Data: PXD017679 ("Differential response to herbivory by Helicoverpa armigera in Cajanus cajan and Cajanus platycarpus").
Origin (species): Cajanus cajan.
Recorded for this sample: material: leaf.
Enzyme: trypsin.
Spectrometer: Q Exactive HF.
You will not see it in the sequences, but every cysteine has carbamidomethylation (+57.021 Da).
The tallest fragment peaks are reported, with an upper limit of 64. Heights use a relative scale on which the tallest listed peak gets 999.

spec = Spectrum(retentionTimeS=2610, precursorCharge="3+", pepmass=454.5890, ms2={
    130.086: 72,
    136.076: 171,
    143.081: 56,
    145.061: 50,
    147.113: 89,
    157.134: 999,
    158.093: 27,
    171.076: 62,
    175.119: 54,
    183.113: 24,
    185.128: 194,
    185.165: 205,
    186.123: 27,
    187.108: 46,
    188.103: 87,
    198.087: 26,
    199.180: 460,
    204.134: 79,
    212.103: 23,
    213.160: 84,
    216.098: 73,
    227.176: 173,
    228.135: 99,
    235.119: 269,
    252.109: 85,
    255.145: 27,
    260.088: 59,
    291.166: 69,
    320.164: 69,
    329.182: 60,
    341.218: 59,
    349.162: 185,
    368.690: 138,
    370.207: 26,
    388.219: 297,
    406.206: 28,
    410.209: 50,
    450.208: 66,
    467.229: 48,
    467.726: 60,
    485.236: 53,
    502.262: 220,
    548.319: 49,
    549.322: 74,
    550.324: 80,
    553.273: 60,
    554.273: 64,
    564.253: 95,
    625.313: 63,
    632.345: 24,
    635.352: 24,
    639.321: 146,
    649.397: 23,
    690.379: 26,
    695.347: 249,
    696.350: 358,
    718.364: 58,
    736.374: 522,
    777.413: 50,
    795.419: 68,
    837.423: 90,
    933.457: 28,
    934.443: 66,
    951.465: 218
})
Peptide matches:
* AILINTPHNPSGK, 99%
Mods: none; Molecular formula: C60H100N18O18; Theoretical neutral mass: 1360.7463 Da; Backbone bonds with an ion: 10 of 12; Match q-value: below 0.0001; Neutral mass: 1360.745 Da; Order taken from the database: A1-I2
Annotated peaks:
* 130.086 = y1-17
* 145.061 = int SG
* 147.113 = y1
* 157.134 = a2
* 185.128 = b2
* 186.123 = y2-18
* 187.108 = y2-17
* 188.103 = int NT-28
* 198.087 = int NT-18
* 199.180 = int IL-28
* 204.134 = y2
* 212.103 = int NP
* 216.098 = int NT
* 227.176 = int IL
* 228.135 = int IN
* 235.119 = int PH
* 252.109 = int HN
* 291.166 = y3
* 320.164 = y6^2
* 329.182 = int INT
* 341.218 = int LIN
* 349.162 = int PHN
* 368.690 = y7^2
* 370.207 = y4-18
* 388.219 = y4
* 410.209 = y8-18^2
* 450.208 = int NTPH
* 467.229 = y9-18^2
* 467.726 = y9-17^2
* 485.236 = y5-17
* 502.262 = y5
* 639.321 = y6
* 718.364 = y7-18
* 736.374 = y7
* 837.423 = y8
* 933.457 = y9-18
* 934.443 = y9-17
* 951.465 = y9